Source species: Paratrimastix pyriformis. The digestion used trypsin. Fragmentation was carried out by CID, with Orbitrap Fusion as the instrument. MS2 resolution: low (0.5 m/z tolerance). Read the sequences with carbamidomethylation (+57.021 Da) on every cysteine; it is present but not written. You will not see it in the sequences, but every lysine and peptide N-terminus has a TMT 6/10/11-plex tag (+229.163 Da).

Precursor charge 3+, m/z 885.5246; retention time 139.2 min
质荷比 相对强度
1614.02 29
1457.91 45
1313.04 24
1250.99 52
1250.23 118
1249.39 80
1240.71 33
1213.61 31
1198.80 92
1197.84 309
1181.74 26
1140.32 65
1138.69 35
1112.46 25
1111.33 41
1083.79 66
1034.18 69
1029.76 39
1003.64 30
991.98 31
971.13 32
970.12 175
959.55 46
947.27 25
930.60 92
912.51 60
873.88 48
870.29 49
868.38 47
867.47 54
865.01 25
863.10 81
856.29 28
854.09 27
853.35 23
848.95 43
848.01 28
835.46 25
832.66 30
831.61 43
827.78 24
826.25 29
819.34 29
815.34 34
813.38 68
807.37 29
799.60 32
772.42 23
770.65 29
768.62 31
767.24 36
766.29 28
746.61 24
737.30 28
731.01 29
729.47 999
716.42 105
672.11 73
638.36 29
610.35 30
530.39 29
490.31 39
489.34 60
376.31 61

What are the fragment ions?
y1 = 376.31, y2 = 489.34, b4 = 638.36, y4 = 716.42, b9++ = 729.47, b5 = 737.30, y5 = 831.61, y11++ = 835.46, b12++ = 863.10, y6 = 930.60, y13++ = 959.55, b14++ = 970.12, y7 = 1029.76, b15++ = 1034.18, y16++ = 1111.33, b17++ = 1140.32, y9 = 1197.84, y9 isotope = 1198.80, b9 = 1457.91

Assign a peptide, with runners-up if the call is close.
#1 GFGFVTFKDPAVVDQVIK (prob. 0.99)

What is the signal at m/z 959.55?
You are looking at y13++ at m/z 959.55, which corresponds to the last 13 residues (TFKDPAVVDQVIK), charge 2+.

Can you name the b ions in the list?
b4, b5, b9, b12, b14, b15 and b17.